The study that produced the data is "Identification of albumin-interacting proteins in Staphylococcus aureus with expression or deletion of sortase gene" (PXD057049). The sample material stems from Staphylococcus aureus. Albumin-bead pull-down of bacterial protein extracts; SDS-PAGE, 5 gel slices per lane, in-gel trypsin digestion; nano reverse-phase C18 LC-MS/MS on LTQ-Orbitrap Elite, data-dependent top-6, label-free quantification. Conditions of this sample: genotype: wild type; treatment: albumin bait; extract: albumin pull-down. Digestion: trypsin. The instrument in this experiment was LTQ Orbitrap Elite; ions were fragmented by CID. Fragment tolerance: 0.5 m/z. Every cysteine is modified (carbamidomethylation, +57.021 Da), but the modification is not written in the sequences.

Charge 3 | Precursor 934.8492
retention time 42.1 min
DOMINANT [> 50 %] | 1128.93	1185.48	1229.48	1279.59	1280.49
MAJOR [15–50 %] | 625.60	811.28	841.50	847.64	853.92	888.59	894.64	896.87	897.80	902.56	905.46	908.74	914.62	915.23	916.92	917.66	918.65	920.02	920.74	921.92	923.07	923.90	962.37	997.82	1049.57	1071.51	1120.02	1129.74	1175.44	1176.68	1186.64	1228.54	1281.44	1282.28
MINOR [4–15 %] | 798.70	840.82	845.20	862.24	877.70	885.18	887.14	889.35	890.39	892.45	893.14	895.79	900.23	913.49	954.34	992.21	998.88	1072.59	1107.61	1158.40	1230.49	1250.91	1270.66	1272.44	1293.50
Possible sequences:
1. NMTSLDFAEITKTTPEKSLLKPLPK	99%
Chemical formula: C126H212N30O39S
Precursor error: +0.3 ppm
Matched intensity: 34%
Bonds covered: 10 of 24
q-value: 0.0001
Taxon: Staphylococcus aureus
Observed mass: 2801.526 Da
Matched peaks:
m/z 625.60: y11(2+)
m/z 853.92: b23(3+)
m/z 897.80: y16(2+)
m/z 962.37: y17(2+)
m/z 997.82: y18(2+) or b18(2+)
m/z 1071.51: y19(2+)
m/z 1128.93: y20(2+)
m/z 1175.44: b21(2+)
m/z 1185.48: y21(2+)
m/z 1228.54: y22(2+)
m/z 1279.59: y23(2+)
m/z 1280.49: b23(2+)